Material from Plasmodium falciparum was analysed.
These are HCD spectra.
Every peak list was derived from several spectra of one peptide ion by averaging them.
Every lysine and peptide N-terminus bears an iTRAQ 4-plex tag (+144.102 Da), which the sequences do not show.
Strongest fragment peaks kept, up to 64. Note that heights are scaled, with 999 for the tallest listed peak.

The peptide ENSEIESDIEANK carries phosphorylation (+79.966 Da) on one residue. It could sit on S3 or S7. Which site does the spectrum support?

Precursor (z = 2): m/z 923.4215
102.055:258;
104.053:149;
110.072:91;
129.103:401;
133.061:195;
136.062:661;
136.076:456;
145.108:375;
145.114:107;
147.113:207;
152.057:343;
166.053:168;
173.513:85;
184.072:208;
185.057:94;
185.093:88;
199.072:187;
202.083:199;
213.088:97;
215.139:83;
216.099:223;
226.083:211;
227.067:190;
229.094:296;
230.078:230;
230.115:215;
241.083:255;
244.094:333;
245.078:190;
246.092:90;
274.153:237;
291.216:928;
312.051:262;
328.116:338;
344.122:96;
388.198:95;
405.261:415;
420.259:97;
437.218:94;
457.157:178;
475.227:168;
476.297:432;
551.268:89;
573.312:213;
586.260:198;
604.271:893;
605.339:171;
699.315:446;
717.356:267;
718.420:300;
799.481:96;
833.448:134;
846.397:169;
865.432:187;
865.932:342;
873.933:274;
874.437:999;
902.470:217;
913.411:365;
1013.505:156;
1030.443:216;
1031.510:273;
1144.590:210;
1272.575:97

ion(s): b4 at 604.271, b5 at 717.356 and b6 at 846.397 | fits: S7 | does not fit: S3. The modified residue is S7: ENSEIES[Phospho]DIEANK.

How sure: 99%
Ion assignments:
291.216  y1
405.261  y2
476.297  y3
605.339  y4
718.420  y5
833.448  y6
274.153  b1
388.198  b2
475.227  b3
604.271  b4
717.356  b5
846.397  b6
902.470  y7-H3PO4
1031.510  y8-H3PO4
1144.590  y9-H3PO4
586.260  b4-H2O
1030.443  b8-H3PO4
1272.575  b10-H3PO4
874.437  precursor-H3PO4²⁺
102.055  imm E
145.108  intact tag